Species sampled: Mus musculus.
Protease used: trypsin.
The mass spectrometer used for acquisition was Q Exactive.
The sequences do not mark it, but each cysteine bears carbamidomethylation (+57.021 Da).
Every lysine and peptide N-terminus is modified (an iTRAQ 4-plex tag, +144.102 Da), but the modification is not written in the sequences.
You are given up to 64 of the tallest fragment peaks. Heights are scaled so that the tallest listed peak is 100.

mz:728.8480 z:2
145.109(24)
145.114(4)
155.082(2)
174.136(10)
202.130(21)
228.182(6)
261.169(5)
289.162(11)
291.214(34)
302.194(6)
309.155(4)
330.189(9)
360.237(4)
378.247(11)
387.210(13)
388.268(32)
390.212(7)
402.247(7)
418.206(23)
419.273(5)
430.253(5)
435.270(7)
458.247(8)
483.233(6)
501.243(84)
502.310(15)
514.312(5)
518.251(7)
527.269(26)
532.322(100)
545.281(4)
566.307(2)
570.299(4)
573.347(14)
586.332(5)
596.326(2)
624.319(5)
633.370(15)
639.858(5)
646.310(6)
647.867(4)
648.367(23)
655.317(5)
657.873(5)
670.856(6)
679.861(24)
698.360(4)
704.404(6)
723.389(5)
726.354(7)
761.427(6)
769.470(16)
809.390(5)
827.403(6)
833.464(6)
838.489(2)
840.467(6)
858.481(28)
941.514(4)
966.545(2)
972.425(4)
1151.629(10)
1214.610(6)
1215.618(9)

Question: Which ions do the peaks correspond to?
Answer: 291.214 y(1), 378.247 y(2), 435.270 y(3), 532.322 y(4), 633.370 y(5), 704.404 y(6), 761.427 y(7), 858.481 y(8), 202.130 b(1), 289.162 b(2), 418.206 b(3), 360.237 y(2)-H2O, 514.312 y(4)-H2O, 840.467 y(8)-H2O, 941.514 y(9)-H3PO4, 501.243 b(4)-H3PO4, 655.317 b(6)-H3PO4, 726.354 b(7)-H3PO4, 827.403 b(8)-H3PO4, 174.136 a(1), 261.169 a(2), 390.212 a(3), 679.861 precursor-H3PO4^2, 155.082 internal-PG, 145.109 tag ion

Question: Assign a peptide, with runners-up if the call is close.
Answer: GSET(ph)PGATPGSK
Match confidence: 0.99

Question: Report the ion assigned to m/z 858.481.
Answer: For m/z 858.481, the assignment is y(8): the last 8 residues (PGATPGSK), charge 1+.